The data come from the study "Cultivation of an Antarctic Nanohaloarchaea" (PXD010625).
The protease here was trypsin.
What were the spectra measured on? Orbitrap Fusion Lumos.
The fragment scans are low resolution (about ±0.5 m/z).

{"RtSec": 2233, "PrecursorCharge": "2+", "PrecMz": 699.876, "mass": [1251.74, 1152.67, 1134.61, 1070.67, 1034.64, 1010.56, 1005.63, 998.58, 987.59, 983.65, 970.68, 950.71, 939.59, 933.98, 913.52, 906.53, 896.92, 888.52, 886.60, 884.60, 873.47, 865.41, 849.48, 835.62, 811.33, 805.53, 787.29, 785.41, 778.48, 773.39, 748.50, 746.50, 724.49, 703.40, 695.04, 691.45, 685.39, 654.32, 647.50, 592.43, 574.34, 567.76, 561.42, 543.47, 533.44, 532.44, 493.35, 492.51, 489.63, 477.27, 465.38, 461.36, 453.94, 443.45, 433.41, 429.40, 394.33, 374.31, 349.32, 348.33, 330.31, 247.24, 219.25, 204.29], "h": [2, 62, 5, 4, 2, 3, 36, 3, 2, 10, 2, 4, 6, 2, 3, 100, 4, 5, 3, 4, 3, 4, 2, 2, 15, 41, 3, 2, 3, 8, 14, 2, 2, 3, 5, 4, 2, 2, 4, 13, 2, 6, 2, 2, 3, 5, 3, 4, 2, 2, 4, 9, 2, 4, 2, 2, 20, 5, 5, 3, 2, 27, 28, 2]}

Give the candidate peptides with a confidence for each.
FVFVTGGVMSGLGK [very strong, 99%]

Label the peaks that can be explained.
y2 204.29
a2 219.25
b2 247.24
y4 374.31
b3 394.33
y10^2 453.94
y5 461.36
a4 465.38
b4 493.35
y6-18 574.34
y6 592.43
y8 748.50
y9 805.53
y10-18 888.52
y10 906.53
y11-18 987.59
y11 1005.63
y12-18 1134.61
y12 1152.67
y13 1251.74

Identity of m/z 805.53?
The annotation at m/z 805.53 is y9, which stands for the last 9 residues (GGVMSGLGK), charge 1+.

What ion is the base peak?
The annotation at m/z 906.53 is y10, which stands for the last 10 residues (TGGVMSGLGK), charge 1+.

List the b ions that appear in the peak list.
b2, b3 and b4.